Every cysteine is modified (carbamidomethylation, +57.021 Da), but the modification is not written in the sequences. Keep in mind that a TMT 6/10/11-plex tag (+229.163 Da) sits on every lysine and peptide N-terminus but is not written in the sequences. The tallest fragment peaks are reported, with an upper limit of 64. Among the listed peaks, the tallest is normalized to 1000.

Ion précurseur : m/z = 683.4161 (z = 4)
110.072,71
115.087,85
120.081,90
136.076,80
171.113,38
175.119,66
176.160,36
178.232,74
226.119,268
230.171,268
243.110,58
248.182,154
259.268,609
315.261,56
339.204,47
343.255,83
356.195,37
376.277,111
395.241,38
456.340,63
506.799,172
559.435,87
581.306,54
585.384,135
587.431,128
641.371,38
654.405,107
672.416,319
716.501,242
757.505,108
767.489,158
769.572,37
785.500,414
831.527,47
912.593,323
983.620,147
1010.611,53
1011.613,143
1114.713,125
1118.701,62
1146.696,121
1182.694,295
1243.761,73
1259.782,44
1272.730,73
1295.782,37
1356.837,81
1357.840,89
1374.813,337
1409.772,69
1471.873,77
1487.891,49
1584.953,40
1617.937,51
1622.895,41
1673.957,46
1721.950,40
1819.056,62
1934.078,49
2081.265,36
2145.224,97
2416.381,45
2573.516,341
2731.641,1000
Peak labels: y1 (175.119), y4 (716.501), y5 (831.527), y8 (1114.713), y9 (1243.761), y10 (1356.837), y11 (1471.873), y12 (1584.953), y14 (1819.056), y15 (1934.078), b1 (587.431), b4 (912.593), b5 (983.620), b6 (1146.696), b7 (1259.782), b8 (1374.813), b9 (1487.891), b11 (1673.957), a1 (559.435), a3 (769.572), a6 (1118.701), immonium Y (136.076), tag ion (230.171), y10 isotope (1357.840)
Suggested sequence: KPIDAYLDIEGIIDIAKR
Estimated confidence: very high, 99%
Mods: only the fixed ones
Elemental formula: C117[13C]12H215N26[15N]3O34
Matched intensity: 32%
Backbone bonds with an ion: 13 of 17
From protein: Pyruvate carboxylase (pyc, Q9KWU4)
Protein's organism: Bacillus subtilis
Observed mass: 2729.635 Da
Residues whose order the peaks leave open: P2-I3, I15-K17

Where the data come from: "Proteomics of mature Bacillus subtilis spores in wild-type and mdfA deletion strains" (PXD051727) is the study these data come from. Sample species: Bacillus subtilis PY79. Recorded for this sample: strain: PY79; material: mature spores; extract: high pH reversed-phase peptide fraction; fraction: 6. The proteins underwent trypsin digestion. Source instrument: Orbitrap Fusion.